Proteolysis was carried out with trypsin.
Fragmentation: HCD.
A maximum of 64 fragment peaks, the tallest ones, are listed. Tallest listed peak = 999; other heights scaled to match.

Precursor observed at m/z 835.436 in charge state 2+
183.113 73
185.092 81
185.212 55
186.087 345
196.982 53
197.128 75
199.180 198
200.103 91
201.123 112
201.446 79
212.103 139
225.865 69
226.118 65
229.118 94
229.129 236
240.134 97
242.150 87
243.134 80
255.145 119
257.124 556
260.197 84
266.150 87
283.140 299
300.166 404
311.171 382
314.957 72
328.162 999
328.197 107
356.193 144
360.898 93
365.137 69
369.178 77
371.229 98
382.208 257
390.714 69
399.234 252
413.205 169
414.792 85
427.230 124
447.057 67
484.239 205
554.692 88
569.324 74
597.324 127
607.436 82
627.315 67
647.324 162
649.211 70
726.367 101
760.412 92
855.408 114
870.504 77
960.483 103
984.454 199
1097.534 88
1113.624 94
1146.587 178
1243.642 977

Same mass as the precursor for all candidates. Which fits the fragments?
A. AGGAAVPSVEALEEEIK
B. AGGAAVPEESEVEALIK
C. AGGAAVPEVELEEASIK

Option A.

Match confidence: 0.99
Ions assigned: 328.162 -> b5, 1243.642 -> y11, 257.124 -> b4, 300.166 -> a5, 186.087 -> b3, 399.234 -> a6, 229.129 -> a4, 484.239 -> internal PSVEA, 1146.587 -> y10, 413.205 -> internal PSVE, 647.324 -> y5, 597.324 -> internal PSVEAL, 427.230 -> b6, 960.483 -> y8, 371.229 -> y3-H2O, 760.412 -> y6, 200.103 -> internal GAA, 242.150 -> internal AAV, 260.197 -> y2